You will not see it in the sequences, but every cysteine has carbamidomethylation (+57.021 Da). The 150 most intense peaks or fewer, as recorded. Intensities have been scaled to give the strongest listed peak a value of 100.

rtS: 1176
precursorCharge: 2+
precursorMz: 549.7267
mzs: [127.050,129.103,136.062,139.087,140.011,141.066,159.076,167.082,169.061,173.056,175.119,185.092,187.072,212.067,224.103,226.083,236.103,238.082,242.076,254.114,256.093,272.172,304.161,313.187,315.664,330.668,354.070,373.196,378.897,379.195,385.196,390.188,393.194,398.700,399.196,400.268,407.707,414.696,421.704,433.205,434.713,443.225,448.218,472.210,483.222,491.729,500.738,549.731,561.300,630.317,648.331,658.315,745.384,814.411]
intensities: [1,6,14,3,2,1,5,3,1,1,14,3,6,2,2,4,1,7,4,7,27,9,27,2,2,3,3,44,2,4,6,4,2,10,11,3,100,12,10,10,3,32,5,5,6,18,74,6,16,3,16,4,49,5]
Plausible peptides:
1. DAS[Phospho]PSKEER | high
Chemical formula: C40H68N13O21P; Bonds covered: 7 of 8; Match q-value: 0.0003; Protein match: Probable ATP-dependent RNA helicase DDX23 (DDX23, Q9BUQ8); Observed mass: 1097.439 Da; Residues the ladder does not order: D1-A2
Annotated peaks: 407.71 [y7-H3PO4(2+)] | 500.74 [prec-H3PO4(2+)] | 745.38 [y6] | 373.20 [y6(2+)] | 443.23 [y8-H3PO4(2+)] | 256.09 [b3-H3PO4] | 304.16 [y2] | 561.30 [y4] | 648.33 [y5] | 175.12 [y1] | 433.21 [y3] | 549.73 [prec(2+)] | 187.07 [b2] | 814.41 [y7-H3PO4] | 159.08 [a2] | 185.09 [internal-PS] | 354.07 [b3] | 630.32 [y5-H2O] | 167.08 [internal-PS-H2O] | 315.66 [y5-H2O(2+)] | 313.19 [internal-PSK] | 169.06 [b2-H2O]

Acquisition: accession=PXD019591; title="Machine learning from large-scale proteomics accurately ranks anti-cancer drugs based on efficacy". The sample analysed here came from Homo sapiens. The sample: material: cancer cell line. Protease: trypsin. Instrument: Q Exactive Plus.